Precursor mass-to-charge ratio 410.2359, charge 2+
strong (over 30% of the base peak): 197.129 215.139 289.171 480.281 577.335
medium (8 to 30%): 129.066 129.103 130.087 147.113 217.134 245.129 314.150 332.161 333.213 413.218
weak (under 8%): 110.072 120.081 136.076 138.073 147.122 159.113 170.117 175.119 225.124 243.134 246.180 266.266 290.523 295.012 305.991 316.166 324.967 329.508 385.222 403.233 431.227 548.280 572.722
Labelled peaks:
120.081  immonium F
129.103  y1-H2O
130.087  y1-NH3
147.113  y1
215.139  a2
217.134  internal PF-CO
225.124  b2-H2O
243.134  b2
245.129  internal PF
246.180  y2
289.171  y5²⁺
314.150  internal PFS-H2O
332.161  internal PFS
333.213  y3
431.227  internal PFSV
480.281  y4
577.335  y5
Proposed peptides:
- EIPFSVK, 0.99
Formula: C39H62N8O11
Mass error: +4.2 ppm

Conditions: Source organism: Homo sapiens. Tandem mass spectra were obtained by HCD.